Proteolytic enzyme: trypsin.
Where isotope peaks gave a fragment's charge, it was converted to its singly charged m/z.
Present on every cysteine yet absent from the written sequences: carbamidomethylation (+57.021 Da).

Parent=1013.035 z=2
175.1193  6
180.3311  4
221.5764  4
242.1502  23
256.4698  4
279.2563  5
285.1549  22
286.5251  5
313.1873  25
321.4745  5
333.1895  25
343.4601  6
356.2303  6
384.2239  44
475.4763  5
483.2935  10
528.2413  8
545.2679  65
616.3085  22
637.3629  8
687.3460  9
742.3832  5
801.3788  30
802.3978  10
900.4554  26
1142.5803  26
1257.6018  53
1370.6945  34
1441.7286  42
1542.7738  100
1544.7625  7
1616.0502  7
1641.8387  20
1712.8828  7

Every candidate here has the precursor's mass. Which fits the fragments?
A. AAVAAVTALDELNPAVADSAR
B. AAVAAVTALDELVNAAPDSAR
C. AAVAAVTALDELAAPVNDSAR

Answer: B
Matched b and y ion counts: 14 for A, 18 for B and 14 for C.

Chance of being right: 0.99
Fragment matches: y15 1542.77; y5 545.27; y12 1257.60; b5 384.22; y14 1441.73; y13 1370.69; y8 801.38; y11 1142.58; y9 900.46; b4 313.19; y3 333.19; b3 242.15; y6 616.31; int(VNA) 285.15; y16 1641.84; b6 483.29; y7 687.35; y5-NH3 528.24; b8-H2O 637.36; y17 1712.88; y1 175.12; a5 356.23